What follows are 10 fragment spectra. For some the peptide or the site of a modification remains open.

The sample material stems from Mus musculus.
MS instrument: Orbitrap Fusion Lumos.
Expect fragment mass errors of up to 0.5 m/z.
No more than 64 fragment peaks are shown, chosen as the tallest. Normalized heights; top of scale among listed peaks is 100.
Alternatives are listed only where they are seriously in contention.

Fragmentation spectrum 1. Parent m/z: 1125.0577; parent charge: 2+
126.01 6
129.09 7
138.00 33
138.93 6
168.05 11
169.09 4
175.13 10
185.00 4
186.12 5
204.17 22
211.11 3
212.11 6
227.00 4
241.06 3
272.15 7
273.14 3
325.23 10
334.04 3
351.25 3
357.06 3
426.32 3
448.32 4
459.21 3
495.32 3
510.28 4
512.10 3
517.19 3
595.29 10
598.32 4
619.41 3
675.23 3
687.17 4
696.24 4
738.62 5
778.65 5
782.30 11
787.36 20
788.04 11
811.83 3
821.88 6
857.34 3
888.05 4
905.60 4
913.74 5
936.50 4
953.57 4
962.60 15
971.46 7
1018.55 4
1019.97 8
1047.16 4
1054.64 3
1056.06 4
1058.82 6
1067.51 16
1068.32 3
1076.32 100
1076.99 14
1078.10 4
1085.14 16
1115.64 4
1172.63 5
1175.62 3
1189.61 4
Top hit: LPNLAS(+79.97)PSAEGPPRPSPGTAPR
Certainty: 0.95
Ion assignments: 1076.32 (parent-98^2) | 787.36 (y16^2) | 962.60 (b10-98) | 782.30 (y8) | 325.23 (b3) | 595.29 (y12^2) | 175.13 (y1) | 272.15 (y2) | 1172.63 (y12-17) | 1115.64 (y11-17) | 1189.61 (y12) | 1018.55 (y10-17) | 598.32 (y6) | 211.11 (b2) | 675.23 (b7-98) | 426.32 (y4-18)

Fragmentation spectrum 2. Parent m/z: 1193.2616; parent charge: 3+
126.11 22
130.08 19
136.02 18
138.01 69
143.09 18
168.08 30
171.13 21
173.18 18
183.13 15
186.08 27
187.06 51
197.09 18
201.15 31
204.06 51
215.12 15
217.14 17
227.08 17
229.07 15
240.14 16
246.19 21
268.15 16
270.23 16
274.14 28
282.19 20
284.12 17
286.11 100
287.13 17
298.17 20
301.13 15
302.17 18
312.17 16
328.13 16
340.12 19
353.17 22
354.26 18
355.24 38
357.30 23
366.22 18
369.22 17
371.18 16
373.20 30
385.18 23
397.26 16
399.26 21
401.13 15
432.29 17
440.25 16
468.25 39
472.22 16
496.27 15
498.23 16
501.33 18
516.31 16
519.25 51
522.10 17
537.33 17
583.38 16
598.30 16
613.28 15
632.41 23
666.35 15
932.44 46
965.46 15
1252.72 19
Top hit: no confident match

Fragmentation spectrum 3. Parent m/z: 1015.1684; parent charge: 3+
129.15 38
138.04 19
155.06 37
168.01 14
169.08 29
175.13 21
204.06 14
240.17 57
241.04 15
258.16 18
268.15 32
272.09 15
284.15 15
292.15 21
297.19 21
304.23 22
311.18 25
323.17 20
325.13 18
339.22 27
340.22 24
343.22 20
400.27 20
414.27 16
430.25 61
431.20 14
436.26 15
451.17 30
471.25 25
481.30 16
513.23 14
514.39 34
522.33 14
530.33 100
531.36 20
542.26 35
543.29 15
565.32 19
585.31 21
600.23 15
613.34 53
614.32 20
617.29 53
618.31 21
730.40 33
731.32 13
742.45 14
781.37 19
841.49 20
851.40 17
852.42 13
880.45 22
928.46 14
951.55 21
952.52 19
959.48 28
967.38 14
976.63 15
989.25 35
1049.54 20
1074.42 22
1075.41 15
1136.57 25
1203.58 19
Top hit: unidentified

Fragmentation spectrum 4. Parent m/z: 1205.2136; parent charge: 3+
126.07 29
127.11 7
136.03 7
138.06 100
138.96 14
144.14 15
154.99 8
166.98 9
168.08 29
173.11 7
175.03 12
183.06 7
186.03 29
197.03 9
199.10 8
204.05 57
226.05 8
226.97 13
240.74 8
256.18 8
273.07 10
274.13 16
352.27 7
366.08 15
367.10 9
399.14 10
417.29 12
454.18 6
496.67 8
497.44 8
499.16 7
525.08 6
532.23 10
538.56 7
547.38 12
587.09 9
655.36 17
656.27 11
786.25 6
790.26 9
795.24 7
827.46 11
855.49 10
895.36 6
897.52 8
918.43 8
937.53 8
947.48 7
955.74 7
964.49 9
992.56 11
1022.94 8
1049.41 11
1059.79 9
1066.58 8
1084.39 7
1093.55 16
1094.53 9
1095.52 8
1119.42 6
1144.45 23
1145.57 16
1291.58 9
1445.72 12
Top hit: no confident match

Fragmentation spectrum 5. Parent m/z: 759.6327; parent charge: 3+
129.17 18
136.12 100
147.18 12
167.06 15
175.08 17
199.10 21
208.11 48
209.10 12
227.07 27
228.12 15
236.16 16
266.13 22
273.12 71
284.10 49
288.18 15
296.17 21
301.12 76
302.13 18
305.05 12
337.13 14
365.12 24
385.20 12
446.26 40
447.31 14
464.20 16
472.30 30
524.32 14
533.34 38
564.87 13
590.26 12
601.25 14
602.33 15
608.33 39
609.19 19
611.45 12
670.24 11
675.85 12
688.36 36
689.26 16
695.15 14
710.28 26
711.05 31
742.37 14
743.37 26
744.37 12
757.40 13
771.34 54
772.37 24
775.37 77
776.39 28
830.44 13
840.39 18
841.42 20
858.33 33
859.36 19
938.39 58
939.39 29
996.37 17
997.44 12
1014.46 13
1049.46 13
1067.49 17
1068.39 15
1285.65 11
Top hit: not identified

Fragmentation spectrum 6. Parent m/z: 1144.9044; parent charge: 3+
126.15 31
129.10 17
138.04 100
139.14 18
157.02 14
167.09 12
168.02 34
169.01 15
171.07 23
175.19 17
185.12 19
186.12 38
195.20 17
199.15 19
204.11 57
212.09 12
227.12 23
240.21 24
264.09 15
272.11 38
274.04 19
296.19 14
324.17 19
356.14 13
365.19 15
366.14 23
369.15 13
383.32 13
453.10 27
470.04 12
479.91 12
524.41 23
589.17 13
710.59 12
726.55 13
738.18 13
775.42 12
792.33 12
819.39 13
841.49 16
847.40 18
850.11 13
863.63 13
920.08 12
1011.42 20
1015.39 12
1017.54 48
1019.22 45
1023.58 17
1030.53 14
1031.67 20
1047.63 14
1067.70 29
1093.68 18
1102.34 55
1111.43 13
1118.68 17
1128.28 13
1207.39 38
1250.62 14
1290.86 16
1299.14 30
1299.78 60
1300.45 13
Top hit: no peptide assigned

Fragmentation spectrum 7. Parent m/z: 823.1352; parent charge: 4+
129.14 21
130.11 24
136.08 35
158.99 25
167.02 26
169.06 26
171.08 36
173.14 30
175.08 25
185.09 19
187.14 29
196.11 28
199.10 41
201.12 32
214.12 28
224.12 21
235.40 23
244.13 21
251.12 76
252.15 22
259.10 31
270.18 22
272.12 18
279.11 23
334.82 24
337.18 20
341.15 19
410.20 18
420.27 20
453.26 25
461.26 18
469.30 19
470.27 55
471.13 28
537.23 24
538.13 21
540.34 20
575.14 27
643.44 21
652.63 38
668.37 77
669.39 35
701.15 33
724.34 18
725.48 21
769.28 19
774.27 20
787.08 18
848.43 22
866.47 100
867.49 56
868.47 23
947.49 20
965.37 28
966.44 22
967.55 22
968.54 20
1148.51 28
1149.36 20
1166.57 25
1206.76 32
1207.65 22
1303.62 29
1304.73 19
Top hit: SPGAFDM(+15.99)SGVGGSLAESVGS(+79.97)PPPAATPTPTPPTR
Certainty: 0.55
Close rivals: SPGAFDM(+15.99)SGVGGSLAES(+79.97)VGSPPPAATPTPTPPTR, probability 0.25; something else, probability 0.20
Too few site-determining ions to place the modification firmly.
Ion assignments (top candidate): 866.47 (y8) | 668.37 (y6) | 867.49 (y8 M+1) | 470.27 (y4) | 652.63 (y13^2) | 669.39 (y6 M+1) | 701.15 (y14^2) | 1206.76 (y12) | 259.10 (y2-17) | 187.14 (y3^2) | 1303.62 (y13) | 1148.51 (b13-18) | 214.12 (a3) | 965.37 (b10) | 575.14 (b6) | 167.02 (b2-18) | 175.08 (y1) | 1166.57 (b13) | 453.26 (y4-17) | 334.82 (y6^2) | 1207.65 (y12 M+1) | 967.55 (y9) | 848.43 (y8-18 or b9-18) | 224.12 (b3-18) | 1149.36 (b13-18 M+1) | 769.28 (y7) | 185.09 (b2) | 1304.73 (y13 M+1)

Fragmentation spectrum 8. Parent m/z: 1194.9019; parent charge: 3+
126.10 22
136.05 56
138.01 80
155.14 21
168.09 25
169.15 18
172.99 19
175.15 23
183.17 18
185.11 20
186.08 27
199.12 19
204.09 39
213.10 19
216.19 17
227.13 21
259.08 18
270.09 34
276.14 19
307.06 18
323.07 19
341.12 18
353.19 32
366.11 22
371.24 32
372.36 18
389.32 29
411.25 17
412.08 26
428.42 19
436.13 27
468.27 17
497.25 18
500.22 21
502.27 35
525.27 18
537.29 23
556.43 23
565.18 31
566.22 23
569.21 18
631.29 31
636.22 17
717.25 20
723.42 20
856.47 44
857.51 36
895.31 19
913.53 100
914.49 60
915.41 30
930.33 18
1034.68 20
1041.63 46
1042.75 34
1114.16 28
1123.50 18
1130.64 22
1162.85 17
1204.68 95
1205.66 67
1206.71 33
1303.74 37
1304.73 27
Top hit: unknown

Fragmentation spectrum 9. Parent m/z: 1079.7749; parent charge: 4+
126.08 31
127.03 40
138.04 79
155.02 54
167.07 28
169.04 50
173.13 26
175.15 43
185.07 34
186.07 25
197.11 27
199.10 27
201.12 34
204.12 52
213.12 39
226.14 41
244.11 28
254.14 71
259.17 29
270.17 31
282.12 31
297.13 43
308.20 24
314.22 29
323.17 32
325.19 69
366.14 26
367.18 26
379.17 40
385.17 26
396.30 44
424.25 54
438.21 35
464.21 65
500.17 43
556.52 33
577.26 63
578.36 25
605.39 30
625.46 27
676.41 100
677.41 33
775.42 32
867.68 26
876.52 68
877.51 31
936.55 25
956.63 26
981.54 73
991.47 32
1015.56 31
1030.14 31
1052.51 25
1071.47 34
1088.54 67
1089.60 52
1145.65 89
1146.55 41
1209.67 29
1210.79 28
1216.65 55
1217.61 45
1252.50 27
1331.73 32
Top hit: unknown

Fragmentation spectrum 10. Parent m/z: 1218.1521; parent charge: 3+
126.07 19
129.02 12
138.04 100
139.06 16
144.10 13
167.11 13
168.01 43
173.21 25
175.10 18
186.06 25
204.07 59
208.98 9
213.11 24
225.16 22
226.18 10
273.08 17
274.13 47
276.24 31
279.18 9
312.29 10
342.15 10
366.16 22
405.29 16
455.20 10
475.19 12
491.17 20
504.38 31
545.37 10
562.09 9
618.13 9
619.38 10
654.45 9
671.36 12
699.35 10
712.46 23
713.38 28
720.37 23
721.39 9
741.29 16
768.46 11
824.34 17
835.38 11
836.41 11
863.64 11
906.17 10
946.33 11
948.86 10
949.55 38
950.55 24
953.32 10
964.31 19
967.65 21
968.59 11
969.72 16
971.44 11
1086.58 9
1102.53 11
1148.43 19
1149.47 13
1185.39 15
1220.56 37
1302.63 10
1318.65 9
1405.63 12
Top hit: unidentified